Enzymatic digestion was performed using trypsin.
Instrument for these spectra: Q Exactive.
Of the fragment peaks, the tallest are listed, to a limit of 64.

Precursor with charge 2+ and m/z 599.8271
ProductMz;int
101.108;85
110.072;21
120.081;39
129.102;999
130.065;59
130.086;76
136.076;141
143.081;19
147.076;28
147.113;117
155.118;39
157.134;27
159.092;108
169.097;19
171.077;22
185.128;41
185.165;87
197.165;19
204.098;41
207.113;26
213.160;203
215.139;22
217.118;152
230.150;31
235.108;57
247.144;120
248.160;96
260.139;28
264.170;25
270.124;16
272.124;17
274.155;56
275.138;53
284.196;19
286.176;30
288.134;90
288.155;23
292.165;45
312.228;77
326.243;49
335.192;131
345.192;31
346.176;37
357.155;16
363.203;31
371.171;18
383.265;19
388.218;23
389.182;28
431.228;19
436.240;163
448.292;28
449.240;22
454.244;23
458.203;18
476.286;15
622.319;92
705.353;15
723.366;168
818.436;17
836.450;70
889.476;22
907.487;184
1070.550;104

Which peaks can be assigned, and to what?
147.113 = y(1) +K, 248.160 = y(2) +T, 335.192 = y(3) +S, 436.240 = y(4) +T, 622.319 = y(5) +W, 723.366 = y(6) +T, 836.450 = y(7) +I, 907.487 = y(8) +A, 454.244 = y(8)^2+, 1070.550 = y(9) +Y, 292.165 = b(2) +KY, 363.203 = b(3) +A, 476.286 = b(4) +I, 129.102 = y(1)-H2O, 130.086 = y(1)-NH3, 230.150 = y(2)-H2O, 705.353 = y(6)-H2O, 818.436 = y(7)-H2O, 889.476 = y(8)-H2O, 274.155 = b(2)-H2O, 275.138 = b(2)-NH3, 345.192 = b(3)-H2O, 346.176 = b(3)-NH3, 101.108 = a(1), 264.170 = a(2), 448.292 = a(4), 157.134 = int AI-CO, 185.128 = int AI, 207.113 = int YA-CO, 215.139 = int IT, 235.108 = int YA, 260.139 = int TW-CO, 270.124 = int TW-H2O, 286.176 = int AIT, 288.134 = int TW, 371.171 = int TWT-H2O, 389.182 = int TWT, 449.240 = int YAIT, 136.076 = imm(Y), 159.092 = imm(W)

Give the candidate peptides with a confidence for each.
  KYAITWTSTK 99%

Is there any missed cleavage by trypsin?
1 missed: after K1.

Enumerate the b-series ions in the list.
b2, b3 and b4.

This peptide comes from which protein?
Photosystem I reaction center subunit II (psaD, P23076, Synechococcus sp.), residues 28 to 37 (shared; other genes: 1).